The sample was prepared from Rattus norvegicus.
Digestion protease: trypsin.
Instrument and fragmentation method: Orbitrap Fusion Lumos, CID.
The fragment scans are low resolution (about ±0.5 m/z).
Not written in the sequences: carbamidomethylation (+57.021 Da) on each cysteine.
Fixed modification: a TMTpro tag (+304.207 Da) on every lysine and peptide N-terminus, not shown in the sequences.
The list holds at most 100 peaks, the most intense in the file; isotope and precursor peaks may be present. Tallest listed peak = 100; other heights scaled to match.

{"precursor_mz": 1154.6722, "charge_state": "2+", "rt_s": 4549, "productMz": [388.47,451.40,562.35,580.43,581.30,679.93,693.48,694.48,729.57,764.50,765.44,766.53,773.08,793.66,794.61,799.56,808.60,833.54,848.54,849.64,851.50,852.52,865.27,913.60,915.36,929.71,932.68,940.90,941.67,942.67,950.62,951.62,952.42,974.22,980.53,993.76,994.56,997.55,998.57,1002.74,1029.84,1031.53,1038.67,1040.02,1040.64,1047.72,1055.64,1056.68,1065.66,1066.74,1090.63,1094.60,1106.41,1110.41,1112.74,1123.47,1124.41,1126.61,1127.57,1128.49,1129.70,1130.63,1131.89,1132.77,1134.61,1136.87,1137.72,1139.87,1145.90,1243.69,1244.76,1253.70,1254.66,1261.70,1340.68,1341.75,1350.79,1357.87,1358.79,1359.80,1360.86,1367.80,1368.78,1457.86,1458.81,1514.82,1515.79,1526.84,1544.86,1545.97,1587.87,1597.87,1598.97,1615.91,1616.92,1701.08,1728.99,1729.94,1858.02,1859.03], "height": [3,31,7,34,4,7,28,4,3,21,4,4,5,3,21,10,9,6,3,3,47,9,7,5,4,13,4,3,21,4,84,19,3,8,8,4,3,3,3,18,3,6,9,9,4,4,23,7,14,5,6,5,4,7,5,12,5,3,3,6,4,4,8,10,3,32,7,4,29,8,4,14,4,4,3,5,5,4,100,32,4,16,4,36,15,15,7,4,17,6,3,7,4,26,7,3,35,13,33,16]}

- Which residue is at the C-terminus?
  The residue is lysine (K).

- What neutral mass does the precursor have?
  2307.330 Da; that is (m/z − 1.00728) times 2.

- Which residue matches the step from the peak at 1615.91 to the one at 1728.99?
  The separation is 113.08, consistent with leucine or isoleucine (L/I) at residue mass 113.08.

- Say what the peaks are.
  451.40  y1 +K
580.43  y2 +E
693.48  y3 +I
764.50  y4 +A
851.50  y5 +S
950.62  y6 +V
1065.66  y7 +D
1253.70  y9 +TS
1367.80  y10 +N
1514.82  y11 +F
974.22  y12²⁺ +K
794.61  b2 +GK
941.67  b3 +F
1055.64  b4 +N
1243.69  b6 +TS
1358.79  b7 +D
1457.86  b8 +V
1544.86  b9 +S
1615.91  b10 +A
808.60  b10²⁺
1728.99  b11 +I
1858.02  b12 +E
929.71  b12²⁺
562.35  y2-H2O
833.54  y5-H2O
932.68  y6-H2O
1047.72  y7-H2O
1134.61  y8-H2O
1350.79  y10-NH3
1038.67  b4-NH3
1340.68  b7-H2O
1341.75  b7-NH3
1526.84  b9-H2O
1597.87  b10-H2O
766.53  a2
913.60  a3
1587.87  a10
1145.90  p-H2O²⁺
581.30  y2 13C
694.48  y3 13C
765.44  y4 13C
852.52  y5 13C
942.67  b3 13C
951.62  y6 13C
1056.68  b4 13C
1066.74  y7 13C
1244.76  b6 13C
1254.66  y9 13C
1359.80  b7 13C
1368.78  y10 13C
1458.81  b8 13C
1515.79  y11 13C
1545.97  b9 13C
1616.92  b10 13C
1729.94  b11 13C
1859.03  b12 13C

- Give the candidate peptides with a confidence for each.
  1) GKFNTSDVSAIEK [0.99]